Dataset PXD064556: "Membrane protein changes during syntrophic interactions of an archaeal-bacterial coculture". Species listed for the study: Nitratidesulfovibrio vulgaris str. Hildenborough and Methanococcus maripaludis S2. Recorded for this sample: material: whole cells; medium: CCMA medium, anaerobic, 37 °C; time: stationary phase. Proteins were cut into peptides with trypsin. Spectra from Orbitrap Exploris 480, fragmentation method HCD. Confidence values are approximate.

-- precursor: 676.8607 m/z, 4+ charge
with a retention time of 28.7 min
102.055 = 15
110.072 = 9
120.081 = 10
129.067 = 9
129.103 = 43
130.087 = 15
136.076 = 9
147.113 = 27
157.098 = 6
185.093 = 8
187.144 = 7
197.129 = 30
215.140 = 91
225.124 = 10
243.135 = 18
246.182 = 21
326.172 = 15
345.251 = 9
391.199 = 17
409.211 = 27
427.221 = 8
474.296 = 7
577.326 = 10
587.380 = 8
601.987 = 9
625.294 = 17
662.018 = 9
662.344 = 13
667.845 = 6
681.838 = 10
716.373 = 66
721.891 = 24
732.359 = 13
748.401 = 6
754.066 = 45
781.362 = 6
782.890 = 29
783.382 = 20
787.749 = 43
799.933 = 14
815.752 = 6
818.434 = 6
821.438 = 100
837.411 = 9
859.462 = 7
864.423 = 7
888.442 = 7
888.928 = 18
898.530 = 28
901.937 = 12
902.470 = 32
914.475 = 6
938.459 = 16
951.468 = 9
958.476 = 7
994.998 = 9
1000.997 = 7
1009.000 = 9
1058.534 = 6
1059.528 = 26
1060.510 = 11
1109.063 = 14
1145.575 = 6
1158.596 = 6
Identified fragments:
y1 +K: 147.113
y2 +V: 246.182
y3 +V: 345.251
y4 +E: 474.296
y5 +I: 587.380
y8 +PDV: 898.530
y13++: 721.891
y15++ +GV: 799.933
y17++ +ND: 914.475
y18+++ +R: 662.018
y19+++ +Y: 716.373
y20+++ +I: 754.066
y21+++ +T: 787.749
y22+++ +T: 821.438
b2 +EI: 243.135
b19++: 1059.528
y1-H2O: 129.103
y1-NH3: 130.087
b2-H2O: 225.124
b3-H2O: 326.172
b4-H2O: 427.221
b10-H2O: 1145.575
a1: 102.055
a2: 215.140
int GV: 157.098
immonium Y: 136.076
Proposed peptides:
* EITTIYRNDGVAMRADPDVIEVVK | 99%
Mods: none
Chemical formula: C117H194N32O39S
Theoretical neutral mass: 2703.3902 Da
Error: +8.7 ppm
Intensity explained: 60%
Backbone bonds with an ion: 14 of 23
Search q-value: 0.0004
Protein match: Methyl-coenzyme M reductase subunit gamma (mcrG, Q6LWZ6)
Protein positions: 216-239
Precursor neutral mass: 2703.414 Da